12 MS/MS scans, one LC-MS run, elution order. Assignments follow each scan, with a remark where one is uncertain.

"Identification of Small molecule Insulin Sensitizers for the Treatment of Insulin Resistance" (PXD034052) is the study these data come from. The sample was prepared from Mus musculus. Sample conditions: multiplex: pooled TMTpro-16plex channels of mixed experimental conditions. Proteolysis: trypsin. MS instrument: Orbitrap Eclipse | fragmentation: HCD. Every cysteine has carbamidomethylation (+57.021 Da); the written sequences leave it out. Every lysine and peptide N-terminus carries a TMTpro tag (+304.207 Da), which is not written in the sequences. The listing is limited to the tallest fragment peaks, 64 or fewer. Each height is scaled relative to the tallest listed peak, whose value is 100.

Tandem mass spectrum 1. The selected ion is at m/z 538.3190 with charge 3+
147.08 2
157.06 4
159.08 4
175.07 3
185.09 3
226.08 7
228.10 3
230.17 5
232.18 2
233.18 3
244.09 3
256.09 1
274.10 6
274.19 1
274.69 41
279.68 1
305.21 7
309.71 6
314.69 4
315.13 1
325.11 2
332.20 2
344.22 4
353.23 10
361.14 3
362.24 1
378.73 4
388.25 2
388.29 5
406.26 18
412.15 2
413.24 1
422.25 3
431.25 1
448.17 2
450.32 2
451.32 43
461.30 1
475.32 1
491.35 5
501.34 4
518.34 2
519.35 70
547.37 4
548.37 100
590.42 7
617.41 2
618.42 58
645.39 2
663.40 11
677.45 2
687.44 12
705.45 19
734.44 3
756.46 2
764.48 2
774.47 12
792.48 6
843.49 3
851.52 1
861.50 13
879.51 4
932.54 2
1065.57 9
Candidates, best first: {"TLVSSSADPK": "99%"}
Molecular formula: C58[13C]14H123N13[15N]4O23
Precursor error: +1.4 ppm
Peptide ends: one end was not made by the enzyme
Fragment assignments: 548.37: y2, 519.35: b2, 618.42: b3, 451.32: y1, 274.69: y2(2+), 705.45: b4, 406.26: b1, 861.50: b6-H2O, 687.44: b4-H2O, 774.47: b5-H2O, 663.40: y3, 1065.57: b8, 305.21: cleaved tag, 590.42: a3, 792.48: b5, 274.10: int. SAD, 491.35: a2, 501.34: b2-H2O, 159.08: int. SA, 879.51: b6, 157.06: int. SS-H2O, 175.07: int. SS, 734.44: y4, 361.14: int. SSAD, 147.08: int. SS-CO, 764.48: a5, 332.20: y3(2+), 932.54: b7-H2O, 645.39: y3-H2O, 677.45: a4, 851.52: a6, 256.09: int. SAD-H2O

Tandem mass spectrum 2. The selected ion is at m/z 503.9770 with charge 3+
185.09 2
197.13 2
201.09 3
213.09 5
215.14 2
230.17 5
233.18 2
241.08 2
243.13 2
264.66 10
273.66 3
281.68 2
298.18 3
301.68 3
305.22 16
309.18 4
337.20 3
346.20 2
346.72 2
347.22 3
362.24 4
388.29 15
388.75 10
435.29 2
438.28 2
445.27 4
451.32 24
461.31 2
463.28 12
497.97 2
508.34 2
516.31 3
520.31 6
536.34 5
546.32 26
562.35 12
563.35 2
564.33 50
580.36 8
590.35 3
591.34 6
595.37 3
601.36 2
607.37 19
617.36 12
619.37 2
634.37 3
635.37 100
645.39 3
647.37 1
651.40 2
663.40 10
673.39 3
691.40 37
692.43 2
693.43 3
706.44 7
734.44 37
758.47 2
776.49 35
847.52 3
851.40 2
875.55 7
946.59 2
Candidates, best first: {"GTTAVLT(-h2o)EK": "85%", "GTTAVLTE(-h2o)K": "5%"}
The peaks do not settle the modification site.
Molecular formula: C55[13C]14H118N12[15N]4O20
Precursor error: +2.1 ppm
Fragment assignments, taking the likeliest candidate: 635.37: b4, 564.33: b3, 734.44: b5, 776.49: y4, 546.32: b3-H2O, 451.32: y1, 607.37: a4, 305.22: cleaved tag, 562.35: y2-H2O, 617.36: b4-H2O, 463.28: b2, 663.40: y3, 388.75: y4(2+), 580.36: y2, 706.44: a5, 875.55: y5, 213.09: int. T(-h2o)E, 536.34: a3, 362.24: b1, 445.27: b2-H2O, 645.39: y3-H2O, 847.52: b6, 438.28: y5(2+), 197.13: int. LT(-h2o), 758.47: y4-H2O, 435.29: a2, 946.59: y6, 281.68: y2-H2O(2+), 185.09: int. T(-h2o)E-CO, 497.97: parent-H2O(3+)

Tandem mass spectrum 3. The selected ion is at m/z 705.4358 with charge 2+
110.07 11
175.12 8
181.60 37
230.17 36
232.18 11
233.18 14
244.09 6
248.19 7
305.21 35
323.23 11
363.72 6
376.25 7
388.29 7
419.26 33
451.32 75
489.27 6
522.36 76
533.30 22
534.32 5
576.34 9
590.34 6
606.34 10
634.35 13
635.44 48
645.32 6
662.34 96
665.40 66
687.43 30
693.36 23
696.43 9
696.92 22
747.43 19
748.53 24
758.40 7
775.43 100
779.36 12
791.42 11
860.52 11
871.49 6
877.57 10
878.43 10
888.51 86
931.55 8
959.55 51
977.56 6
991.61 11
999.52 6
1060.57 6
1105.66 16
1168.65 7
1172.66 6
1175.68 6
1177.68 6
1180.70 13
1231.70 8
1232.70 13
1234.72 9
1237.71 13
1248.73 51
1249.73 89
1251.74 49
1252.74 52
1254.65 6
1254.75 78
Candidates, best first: {"NNELLAK": "99%"}
Molecular formula: C50[13C]14H110N12[15N]4O18
Precursor error: +2.5 ppm
Peptide ends: one end was not made by the enzyme
Fragment assignments: 775.43: b4, 662.34: b3, 888.51: b5, 522.36: y2, 451.32: y1, 959.55: b6, 635.44: y3, 305.21: cleaved tag, 419.26: b1, 748.53: y4, 533.30: b2, 696.92: parent-NH3(2+), 747.43: a4, 634.35: a3, 991.61: y6, 860.52: a5, 877.57: y5, 696.43: parent-H2O(2+), 931.55: a6, 758.40: b4-NH3, 871.49: b5-NH3, 244.09: int. NE, 645.32: b3-NH3

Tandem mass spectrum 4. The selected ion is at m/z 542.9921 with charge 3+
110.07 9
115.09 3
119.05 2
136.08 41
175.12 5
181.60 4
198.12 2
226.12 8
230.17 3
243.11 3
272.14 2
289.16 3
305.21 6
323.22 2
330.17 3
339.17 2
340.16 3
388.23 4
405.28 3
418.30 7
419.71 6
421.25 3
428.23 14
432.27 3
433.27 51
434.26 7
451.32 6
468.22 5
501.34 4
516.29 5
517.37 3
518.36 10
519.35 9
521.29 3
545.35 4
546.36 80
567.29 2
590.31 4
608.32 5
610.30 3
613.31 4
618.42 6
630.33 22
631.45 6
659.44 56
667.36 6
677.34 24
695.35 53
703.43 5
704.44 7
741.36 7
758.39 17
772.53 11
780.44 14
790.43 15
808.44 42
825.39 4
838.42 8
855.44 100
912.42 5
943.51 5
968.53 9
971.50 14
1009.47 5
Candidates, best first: {"QIIIPQNQVNR": "99%"}
Molecular formula: C65[13C]7H124N20[15N]2O20
Precursor error: +0.4 ppm
Peptide ends: one end was not made by the enzyme
Fragment assignments: 855.44: y7, 546.36: b2, 659.44: b3, 433.27: b1, 630.33: y5, 758.39: y6, 428.23: y7(2+), 772.53: b4, 518.36: a2, 968.53: y8, 838.42: y7-NH3, 226.12: int. PQ, 741.36: y6-NH3, 631.45: a3, 305.21: cleaved tag, 419.71: y7-NH3(2+), 175.12: y1, 468.22: int. PQNQ, 516.29: y4, 388.23: y3, 613.31: y5-NH3, 340.16: int. PQN, 289.16: y2, 243.11: int. QN, 405.28: a1, 272.14: y2-NH3, 198.12: int. PQ-CO, 567.29: int. PQNQV

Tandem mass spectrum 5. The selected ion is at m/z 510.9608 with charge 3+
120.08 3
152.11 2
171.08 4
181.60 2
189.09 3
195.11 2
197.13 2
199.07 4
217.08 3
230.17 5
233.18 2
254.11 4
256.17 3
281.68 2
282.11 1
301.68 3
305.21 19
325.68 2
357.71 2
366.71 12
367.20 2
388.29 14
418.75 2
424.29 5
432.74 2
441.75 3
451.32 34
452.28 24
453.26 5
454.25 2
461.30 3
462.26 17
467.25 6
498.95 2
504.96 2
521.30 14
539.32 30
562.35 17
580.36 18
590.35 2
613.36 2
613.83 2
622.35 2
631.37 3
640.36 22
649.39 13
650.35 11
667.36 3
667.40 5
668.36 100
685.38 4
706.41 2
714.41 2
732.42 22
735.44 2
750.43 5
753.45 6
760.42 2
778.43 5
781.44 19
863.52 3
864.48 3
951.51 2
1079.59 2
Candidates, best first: {"FSELTS(-h2o)EK": "55%", "FSELT(-h2o)SEK": "30%", "FSELTSE(-h2o)K": "5%"}
The peaks do not settle the modification site.
Fragment assignments, taking the likeliest candidate: 668.36: b3, 451.32: y1, 539.32: b2, 452.28: b1, 732.42: y4-H2O, 640.36: a3, 305.21: cleaved tag, 781.44: b4, 580.36: y2, 562.35: y2-H2O, 521.30: b2-H2O, 649.39: y3, 366.71: y4-H2O(2+), 650.35: b3-H2O, 753.45: a4, 424.29: a1, 750.43: y4, 171.08: int. TS(-h2o), 199.07: int. S(-h2o)E, 863.52: y5, 864.48: b5-H2O, 120.08: imm. F, 217.08: int. SE, 189.09: int. SE-CO, 631.37: y3-H2O, 1079.59: y7, 951.51: b6, 281.68: y2-H2O(2+), 504.96: parent-H2O(3+)

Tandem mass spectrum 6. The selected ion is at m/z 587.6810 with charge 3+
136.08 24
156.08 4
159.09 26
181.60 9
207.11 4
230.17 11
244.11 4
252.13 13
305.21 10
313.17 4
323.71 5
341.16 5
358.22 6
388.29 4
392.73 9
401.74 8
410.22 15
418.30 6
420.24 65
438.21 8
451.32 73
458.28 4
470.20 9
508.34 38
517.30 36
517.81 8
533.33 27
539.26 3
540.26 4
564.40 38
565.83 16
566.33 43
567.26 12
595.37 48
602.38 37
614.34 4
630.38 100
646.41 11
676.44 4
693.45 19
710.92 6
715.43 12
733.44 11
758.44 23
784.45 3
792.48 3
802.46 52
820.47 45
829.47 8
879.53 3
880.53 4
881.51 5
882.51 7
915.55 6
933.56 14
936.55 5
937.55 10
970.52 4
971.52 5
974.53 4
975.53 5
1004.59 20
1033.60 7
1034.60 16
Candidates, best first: {"DPLPPGWEIK via the M+1 peak": "99%"}
Molecular formula: C71[13C]14H132N14[15N]4O21
Fragment assignments: 630.38: b3, 451.32: y1, 420.24: b1, 566.33: y7(2+) M+1, 564.40: y2, 602.38: a3, 517.30: b2, 159.09: imm. W, 693.45: y3, 1034.60: y6 M+1, 565.83: y7(2+), 252.13: int. PPG, 567.26: int. PPGWE, 305.21: cleaved tag, 937.55: y5 M+1, 470.20: int. PGWE, 438.21: int. PPGW, 1033.60: y6, 882.51: b6 M+1, 341.16: int. PGW, 936.55: y5, 881.51: b6, 880.53: y4 M+1, 244.11: int. GW, 879.53: y4

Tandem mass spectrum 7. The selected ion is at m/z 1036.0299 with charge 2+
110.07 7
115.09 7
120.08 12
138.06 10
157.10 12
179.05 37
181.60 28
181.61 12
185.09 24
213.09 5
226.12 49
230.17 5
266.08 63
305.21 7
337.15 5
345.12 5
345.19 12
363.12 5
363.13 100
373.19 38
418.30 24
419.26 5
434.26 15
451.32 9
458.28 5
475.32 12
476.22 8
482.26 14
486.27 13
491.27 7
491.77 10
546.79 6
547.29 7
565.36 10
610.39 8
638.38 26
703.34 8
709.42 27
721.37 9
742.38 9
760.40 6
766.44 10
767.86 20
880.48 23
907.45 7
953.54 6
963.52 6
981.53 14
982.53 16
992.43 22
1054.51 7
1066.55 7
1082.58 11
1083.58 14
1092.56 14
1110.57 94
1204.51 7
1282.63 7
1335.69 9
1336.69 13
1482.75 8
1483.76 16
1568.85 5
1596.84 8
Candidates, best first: {"LGYAGNTEPQFIIPSC": "99%"}
Molecular formula: C87[13C]7H144N20[15N]2O28S
Precursor error: +1.7 ppm
Peptide ends: one end was not made by the enzyme
Fragment assignments: 363.13: y3, 1110.57: b8, 266.08: y2, 226.12: int. PQ, 373.19: int. PQF, 179.05: y1, 709.42: b4, 638.38: b3, 185.09: int. PS, 418.30: b1, 880.48: b6, 982.53: b7 M+1, 981.53: b7, 1092.56: b8-H2O, 1083.58: a8 M+1, 1336.69: b10 M+1, 486.27: int. PQFI, 120.08: imm. F, 157.10: int. PS-CO, 475.32: b2, 1082.58: a8, 766.44: b5, 1335.69: b10, 476.22: y4, 1482.75: b11, 610.39: a3, 305.21: cleaved tag, 963.52: b7-H2O, 953.54: a7, 345.12: y3-H2O

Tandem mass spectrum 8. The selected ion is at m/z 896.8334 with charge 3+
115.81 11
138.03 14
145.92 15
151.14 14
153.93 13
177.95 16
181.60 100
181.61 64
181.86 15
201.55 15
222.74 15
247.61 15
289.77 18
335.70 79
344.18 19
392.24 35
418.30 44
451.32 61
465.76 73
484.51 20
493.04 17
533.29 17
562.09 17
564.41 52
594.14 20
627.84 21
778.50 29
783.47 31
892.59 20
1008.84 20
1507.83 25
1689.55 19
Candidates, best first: {"LHDLM(ox)YFNTLNNIDVIK via the M+1 peak": "90%"}
Molecular formula: C110[13C]14H197N25[15N]4O34S
Fragment assignments: 335.70: b3(2+), 465.76: b5(2+), 451.32: y1, 564.41: y2, 418.30: b1, 392.24: b4(2+), 783.47: b4, 778.50: y4

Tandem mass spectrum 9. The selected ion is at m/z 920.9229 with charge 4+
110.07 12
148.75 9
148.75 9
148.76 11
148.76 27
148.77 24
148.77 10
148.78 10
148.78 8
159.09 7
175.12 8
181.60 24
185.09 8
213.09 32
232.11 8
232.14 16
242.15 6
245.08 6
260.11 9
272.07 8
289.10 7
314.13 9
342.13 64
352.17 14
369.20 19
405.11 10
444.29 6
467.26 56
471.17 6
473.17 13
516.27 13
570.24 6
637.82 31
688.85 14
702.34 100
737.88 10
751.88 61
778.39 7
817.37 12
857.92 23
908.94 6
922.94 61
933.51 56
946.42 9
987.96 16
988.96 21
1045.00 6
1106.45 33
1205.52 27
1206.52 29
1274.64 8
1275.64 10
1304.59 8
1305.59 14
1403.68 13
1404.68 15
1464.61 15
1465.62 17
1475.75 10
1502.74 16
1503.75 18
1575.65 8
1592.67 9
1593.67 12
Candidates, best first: {"RPYPDPEDEVPDEMIQCVVCEDWFHGR via the M+1 peak": "99%"}
Molecular formula: C154[13C]7H236N40[15N]2O51S3
Fragment assignments: 702.34: y5, 342.13: int. DPE, 751.88: b10(2+), 467.26: b5(2+), 933.51: b5, 1106.45: y8, 213.09: int. PD, 637.82: b8(2+), 1206.52: y9 M+1, 1205.52: y9, 857.92: b12(2+), 369.20: y3, 1503.75: b10 M+1, 1465.62: y11 M+1, 987.96: b14(2+), 1502.74: b10, 232.14: y2, 1404.68: b9 M+1, 1464.61: y11, 1305.59: y10 M+1, 352.17: y3-NH3, 1403.68: b9, 516.27: y4, 473.17: int. PDEM, 1593.67: y12 M+1, 817.37: y6, 110.07: imm. H, 1275.64: b8 M+1, 405.11: int. CED, 946.42: y7, 1592.67: y12, 260.11: int. CV, 232.11: int. CV-CO, 1274.64: b8, 1304.59: y10, 175.12: y1, 1575.65: y12-NH3, 185.09: int. PD-CO, 289.10: int. QC, 159.09: imm. W, 242.15: int. IQ, 570.24: int. PEDEV, 245.08: int. ED, 471.17: int. PEDE

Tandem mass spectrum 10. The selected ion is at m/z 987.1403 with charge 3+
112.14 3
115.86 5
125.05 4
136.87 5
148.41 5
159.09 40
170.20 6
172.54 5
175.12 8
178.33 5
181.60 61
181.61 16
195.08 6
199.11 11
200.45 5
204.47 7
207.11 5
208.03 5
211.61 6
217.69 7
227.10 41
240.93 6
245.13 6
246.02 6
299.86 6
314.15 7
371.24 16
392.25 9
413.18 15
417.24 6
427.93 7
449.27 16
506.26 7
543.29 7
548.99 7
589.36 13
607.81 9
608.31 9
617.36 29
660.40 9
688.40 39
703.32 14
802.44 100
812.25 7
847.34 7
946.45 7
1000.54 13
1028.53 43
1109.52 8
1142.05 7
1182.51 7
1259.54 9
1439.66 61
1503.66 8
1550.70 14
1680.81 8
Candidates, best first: {"SGPAANPEWIQPFSYLECGDLM(ox)R via the M+1 peak": "70%", "SGPAANPEWIQ(deam)PFSYLECGDLM(ox)R": "15%"}
Deamidation and a 13C precursor both add about 1 Da.
Fragment assignments, taking the likeliest candidate: 802.44: b6, 1439.66: y12-CH4SO, 1028.53: b8, 159.09: imm. W, 688.40: b5, 617.36: b4, 449.27: b2, 371.24: y3-CH4SO, 413.18: int. PEW, 703.32: y6-CH4SO, 1000.54: a8, 589.36: a4, 608.31: int. PFSYL, 392.25: b1, 1259.54: y10, 660.40: a5, 1680.81: y14-CH4SO, 175.12: y1, 1503.66: y12, 543.29: y5-CH4SO

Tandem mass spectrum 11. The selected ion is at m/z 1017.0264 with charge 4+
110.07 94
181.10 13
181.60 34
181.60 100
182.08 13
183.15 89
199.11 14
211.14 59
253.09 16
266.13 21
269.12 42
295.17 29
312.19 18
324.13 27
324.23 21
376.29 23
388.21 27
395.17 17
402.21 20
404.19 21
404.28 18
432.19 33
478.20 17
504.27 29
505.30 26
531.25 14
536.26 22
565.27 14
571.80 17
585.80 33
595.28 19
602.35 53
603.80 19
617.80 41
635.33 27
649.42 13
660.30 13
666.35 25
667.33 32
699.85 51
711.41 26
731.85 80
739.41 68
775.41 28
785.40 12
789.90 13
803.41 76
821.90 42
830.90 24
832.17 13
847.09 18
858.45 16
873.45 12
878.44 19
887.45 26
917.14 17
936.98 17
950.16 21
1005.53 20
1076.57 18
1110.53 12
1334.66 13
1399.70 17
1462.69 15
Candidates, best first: {"VM(ox)DHPGNYVEPTIVTGLAHDAPIVHQETFAPILY": "90%"}
Molecular formula: C180[13C]7H283N43[15N]2O54S
Precursor error: +2.1 ppm
Peptide ends: one end was not made by the enzyme
Fragment assignments: 110.07: imm. H, 731.85: b10(2+), 803.41: b4, 739.41: b4-CH4SO, 602.35: b3-CH4SO, 821.90: b12-H2O(2+), 269.12: int. PGN, 617.80: b8(2+), 432.19: int. PGNY, 667.33: b9(2+), 295.17: y2, 775.41: a4, 324.13: int. AHD, 505.30: y4, 887.45: b13(2+), 666.35: b3, 830.90: b12(2+), 376.29: a1, 536.26: b7(2+), 324.23: int. PIL, 402.21: b4(2+), 878.44: b13-H2O(2+), 404.28: b1, 312.19: int. PTI, 395.17: int. HQE, 936.98: b14(2+), 1462.69: b10, 531.25: int. PGNYV, 660.30: int. PGNYVE, 182.08: y1, 785.40: b4-H2O

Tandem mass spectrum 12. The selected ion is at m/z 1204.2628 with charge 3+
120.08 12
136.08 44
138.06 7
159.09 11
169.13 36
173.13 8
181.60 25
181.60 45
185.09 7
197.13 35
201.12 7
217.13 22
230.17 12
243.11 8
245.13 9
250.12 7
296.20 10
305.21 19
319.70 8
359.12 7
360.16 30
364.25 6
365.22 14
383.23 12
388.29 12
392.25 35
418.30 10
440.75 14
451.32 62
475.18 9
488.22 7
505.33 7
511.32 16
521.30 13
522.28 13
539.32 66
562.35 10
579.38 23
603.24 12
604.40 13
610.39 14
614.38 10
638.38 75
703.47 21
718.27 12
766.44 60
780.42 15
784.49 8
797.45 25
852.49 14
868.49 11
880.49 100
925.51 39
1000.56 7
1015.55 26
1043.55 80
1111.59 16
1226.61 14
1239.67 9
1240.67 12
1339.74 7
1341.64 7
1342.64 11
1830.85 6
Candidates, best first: {"SFVQNYPVVSIEDPFDQDDWGAW(diox)QK": "90%"}
Molecular formula: C153[13C]14H238N34[15N]4O51
Precursor error: +3.2 ppm
Fragment assignments: 880.49: b5, 1043.55: b6, 638.38: b3, 539.32: b2, 451.32: y1, 766.44: b4, 136.08: imm. Y, 925.51: y5, 169.13: int. PV-CO, 392.25: b1, 197.13: int. PV, 360.16: int. DPF, 1015.55: a6, 797.45: y3, 579.38: y2, 217.13: int. PF-CO, 305.21: cleaved tag, 511.32: a2, 1111.59: y6, 780.42: y3-NH3, 610.39: a3, 1226.61: y7, 852.49: a5, 521.30: b2-H2O, 1240.67: b8 M+1, 120.08: imm. F, 383.23: int. PVVS, 603.24: int. PFDQD, 718.27: int. PFDQDD, 159.09: imm. W, 868.49: y4, 1342.64: y8 M+1, 296.20: int. PVV, 562.35: y2-NH3, 475.18: int. DPFD, 245.13: int. PF, 1239.67: b8, 243.11: int. QN, 173.13: int. SI-CO, 359.12: int. DQD, 1341.64: y8, 488.22: int. PFDQ, 201.12: int. SI, 364.25: a1